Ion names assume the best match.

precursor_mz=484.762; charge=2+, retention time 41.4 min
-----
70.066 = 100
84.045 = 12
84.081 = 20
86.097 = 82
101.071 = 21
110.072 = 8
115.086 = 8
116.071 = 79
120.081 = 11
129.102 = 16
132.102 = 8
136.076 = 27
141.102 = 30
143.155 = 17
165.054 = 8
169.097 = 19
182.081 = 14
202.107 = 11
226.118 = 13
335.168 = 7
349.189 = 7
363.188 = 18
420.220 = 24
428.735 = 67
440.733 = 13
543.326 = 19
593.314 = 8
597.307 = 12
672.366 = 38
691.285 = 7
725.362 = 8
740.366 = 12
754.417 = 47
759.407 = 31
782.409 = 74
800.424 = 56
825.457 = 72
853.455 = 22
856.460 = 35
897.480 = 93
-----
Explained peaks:
* 70.066 = immonium P
* 84.045 = immonium E-H2O
* 86.097 = immonium L/I
* 101.071 = immonium Q
* 116.071 = y1
* 141.102 = a2
* 169.097 = b2
* 226.118 = int. PQ
* 440.733 = y8-NH3++
* 543.326 = y5
* 672.366 = y6
* 740.366 = b7
* 782.409 = y7-H2O
* 800.424 = y7
* 825.457 = a8
* 853.455 = b8
* 897.480 = y8
ID: APQETRGIP
Est. probability: 0.98
PTMs: none | Molecular formula: C41H69N13O14 | Calculated monoisotopic mass: 967.5087 Da | Bonds covered: 6 of 8 | Protein's organism: Homo sapiens | Order not shown by the fragments: T5-G7

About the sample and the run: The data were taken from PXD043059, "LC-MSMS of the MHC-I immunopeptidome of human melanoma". Organism(s): Homo sapiens. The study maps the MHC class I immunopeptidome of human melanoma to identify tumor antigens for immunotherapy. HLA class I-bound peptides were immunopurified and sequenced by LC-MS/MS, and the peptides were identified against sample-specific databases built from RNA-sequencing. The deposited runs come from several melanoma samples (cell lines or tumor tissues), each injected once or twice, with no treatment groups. Experimental condition: extract: MHC class I immunoprecipitated peptides. Digestion: none; peptides measured without protease treatment. Measured on orbitrap.